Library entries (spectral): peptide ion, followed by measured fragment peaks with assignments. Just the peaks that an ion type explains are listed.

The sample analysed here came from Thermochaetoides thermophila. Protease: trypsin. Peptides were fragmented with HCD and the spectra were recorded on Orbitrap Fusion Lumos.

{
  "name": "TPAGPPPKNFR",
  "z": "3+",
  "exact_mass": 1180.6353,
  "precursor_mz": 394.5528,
  "peak_mz": [199.11, 226.12, 252.13, 323.17, 331.19, 360.87, 379.72, 420.22, 424.22, 428.25, 436.23, 456.76, 492.27, 540.80, 564.33, 644.35, 661.38, 758.43, 855.49, 912.50, 983.54],
  "i": [13, 24, 11, 30, 14, 37, 41, 14, 12, 46, 34, 35, 76, 18, 21, 10, 96, 100, 11, 22, 11],
  "annotation": ["b2", "internal PAG", "b3-H2O", "internal PAGP", "y5^2", "y10^3", "y6^2", "internal PAGPP", "b5", "y7^2", "y3", "y8^2", "y9^2", "y10^2", "y4", "y5-NH3", "y5", "y6", "y7", "y8", "y9"]
}
Conf.: 0.99

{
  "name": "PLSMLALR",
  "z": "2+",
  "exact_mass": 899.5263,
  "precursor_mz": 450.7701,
  "peak_mz": [183.15, 185.13, 201.12, 211.14, 219.08, 271.18, 280.17, 288.20, 298.18, 332.16, 342.21, 359.24, 403.20, 441.76, 455.30, 472.32, 603.36, 672.39, 673.37, 690.40, 785.47, 803.48],
  "i": [51, 1, 1, 14, 2, 2, 2, 2, 8, 3, 3, 6, 3, 3, 1, 8, 12, 2, 1, 100, 3, 44],
  "annotation": ["a2", "internal LA", "internal LS", "b2", "internal SM", "y2-NH3", "b3-H2O", "y2", "b3", "internal LSM", "y3-NH3", "y3", "internal SMLA", "precursor-H2O^2", "y4-NH3", "y4", "y5", "y6-H2O", "y6-NH3", "y6", "y7-H2O", "y7"]
}
Conf.: 0.99